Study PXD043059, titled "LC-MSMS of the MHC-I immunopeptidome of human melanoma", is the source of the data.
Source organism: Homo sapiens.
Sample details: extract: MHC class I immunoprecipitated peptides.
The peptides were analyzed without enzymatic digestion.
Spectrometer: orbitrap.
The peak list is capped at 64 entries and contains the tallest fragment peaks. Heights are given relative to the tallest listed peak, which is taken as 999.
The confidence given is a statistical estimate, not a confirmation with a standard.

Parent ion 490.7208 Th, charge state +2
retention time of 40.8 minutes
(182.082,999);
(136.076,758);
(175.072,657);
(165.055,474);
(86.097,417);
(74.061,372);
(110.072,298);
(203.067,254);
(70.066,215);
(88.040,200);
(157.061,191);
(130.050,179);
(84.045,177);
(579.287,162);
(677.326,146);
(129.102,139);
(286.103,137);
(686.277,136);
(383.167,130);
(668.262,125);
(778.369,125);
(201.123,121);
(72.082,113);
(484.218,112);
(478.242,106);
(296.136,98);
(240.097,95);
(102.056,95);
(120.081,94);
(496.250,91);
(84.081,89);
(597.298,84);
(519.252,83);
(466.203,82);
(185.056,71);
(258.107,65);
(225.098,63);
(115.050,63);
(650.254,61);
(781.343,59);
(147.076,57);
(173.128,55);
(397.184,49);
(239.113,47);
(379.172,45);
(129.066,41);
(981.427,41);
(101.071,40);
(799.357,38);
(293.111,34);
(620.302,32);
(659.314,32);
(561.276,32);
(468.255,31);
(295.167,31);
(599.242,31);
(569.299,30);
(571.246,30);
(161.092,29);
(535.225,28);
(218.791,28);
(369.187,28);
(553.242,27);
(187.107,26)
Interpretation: DSTGTHSLY
How sure: 0.99
Elemental formula: C41H61N11O17 | Precursor error: +2.4 ppm | Matched intensity: 64% | Cleavages seen: 7 of 8 | Observed mass: 979.427 Da | Order taken from the database: D1-S2
Interpreted peaks: y1 (182.08); Y immonium (136.08); a2 (175.07); L/I immonium (86.10); T immonium (74.06); H immonium (110.07); b2 (203.07); a1 (88.04); y6 (677.33); b3-H2O (286.10); b7 (686.28); internal GTHS (383.17); b7-H2O (668.26); y7 (778.37); internal SL (201.12); internal GTH (296.14); y4 (519.25); b2-H2O (185.06); internal HS (225.10); b8-H2O (781.34); internal SL-CO (173.13); internal TGTH (397.18); internal TH (239.11); b8 (799.36); y5 (620.30); y6-H2O (659.31); y2 (295.17); b6 (599.24); a6 (571.25)